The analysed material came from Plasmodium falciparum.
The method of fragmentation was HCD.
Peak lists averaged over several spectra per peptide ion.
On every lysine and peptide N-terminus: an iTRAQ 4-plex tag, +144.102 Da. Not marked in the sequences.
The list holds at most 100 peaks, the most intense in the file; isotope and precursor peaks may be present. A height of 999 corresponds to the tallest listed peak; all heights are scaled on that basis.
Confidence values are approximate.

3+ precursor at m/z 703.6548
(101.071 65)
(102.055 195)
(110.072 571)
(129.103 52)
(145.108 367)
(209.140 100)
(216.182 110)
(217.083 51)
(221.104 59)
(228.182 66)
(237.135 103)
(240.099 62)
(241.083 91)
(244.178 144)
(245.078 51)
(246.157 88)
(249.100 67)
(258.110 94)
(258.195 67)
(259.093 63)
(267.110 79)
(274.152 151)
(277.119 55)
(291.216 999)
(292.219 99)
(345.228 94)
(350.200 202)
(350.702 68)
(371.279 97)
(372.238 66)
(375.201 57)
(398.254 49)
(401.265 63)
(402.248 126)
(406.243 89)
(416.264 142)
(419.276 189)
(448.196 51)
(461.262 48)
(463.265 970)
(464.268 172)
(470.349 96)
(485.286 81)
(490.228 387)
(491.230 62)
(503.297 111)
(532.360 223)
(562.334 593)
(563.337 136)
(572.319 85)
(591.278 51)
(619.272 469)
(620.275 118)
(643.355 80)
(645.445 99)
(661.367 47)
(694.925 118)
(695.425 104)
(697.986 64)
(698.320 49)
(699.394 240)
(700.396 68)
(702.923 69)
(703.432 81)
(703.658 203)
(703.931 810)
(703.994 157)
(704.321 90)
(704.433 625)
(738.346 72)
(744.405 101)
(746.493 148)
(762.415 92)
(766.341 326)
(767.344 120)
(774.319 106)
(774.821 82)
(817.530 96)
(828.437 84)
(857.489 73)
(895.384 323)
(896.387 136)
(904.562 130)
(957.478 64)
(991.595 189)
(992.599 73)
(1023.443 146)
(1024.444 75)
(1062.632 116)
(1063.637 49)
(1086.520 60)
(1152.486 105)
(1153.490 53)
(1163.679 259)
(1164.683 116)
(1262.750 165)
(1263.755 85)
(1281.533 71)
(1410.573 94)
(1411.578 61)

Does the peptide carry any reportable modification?
No.

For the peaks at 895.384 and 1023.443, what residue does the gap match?
The observed gap, 128.059, agrees with the residue mass of glutamine (Q), 128.059.

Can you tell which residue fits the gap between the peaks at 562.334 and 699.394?
Measured gap 137.060 versus residue mass 137.059: a match to histidine (H).

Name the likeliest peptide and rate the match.
ETDEFEQEEEHVGDK
Reliability: very strong, 99%

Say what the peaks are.
101.071 = Imm-Q, 102.055 = Imm-E, 110.072 = Imm-H, 145.108 = tag ion, 209.140 = internal-HV-CO, 217.083 = internal-TD, 237.135 = internal-HV, 240.099 = internal-EQ-H2O, 241.083 = internal-EE-H2O, 245.078 = internal-DE, 246.157 = a1, 249.100 = internal-EH-H2O, 258.110 = internal-EQ, 259.093 = internal-EE, 267.110 = internal-EH, 274.152 = b1, 277.119 = internal-EF, 291.216 = y1, 292.219 = y1 iso1, 350.200 = y5^2+, 350.702 = y5^2+ iso1, 375.201 = b2, 406.243 = y2, 463.265 = y3, 464.268 = y3 iso1, 490.228 = b3, 491.230 = b3 iso1, 562.334 = y4, 563.337 = y4 iso1, 591.278 = a4, 619.272 = b4, 620.275 = b4 iso1, 697.986 = precursor-NH3^3+, 698.320 = precursor-NH3^3+ iso1, 699.394 = y5, 700.396 = y5 iso1, 703.658 = precursor^3+, 703.994 = precursor^3+ iso1, 704.321 = precursor^3+ iso2, 738.346 = a5, 766.341 = b5, 767.344 = b5 iso1, 774.319 = b11^2+, 774.821 = b11^2+ iso1, 828.437 = y6, 895.384 = b6, 896.387 = b6 iso1, 957.478 = y7, 1023.443 = b7, 1024.444 = b7 iso1, 1086.520 = y8, 1152.486 = b8, 1153.490 = b8 iso1, 1281.533 = b9, 1410.573 = b10, 1411.578 = b10 iso1

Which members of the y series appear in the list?
y1, y2, y3, y4, y5, y6, y7 and y8.

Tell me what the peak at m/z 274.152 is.
m/z 274.152 represents b1, namely the first residue (E), charge 1+.

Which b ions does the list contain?
b1, b2, b3, b4, b5, b6, b7, b8, b9, b10 and b11.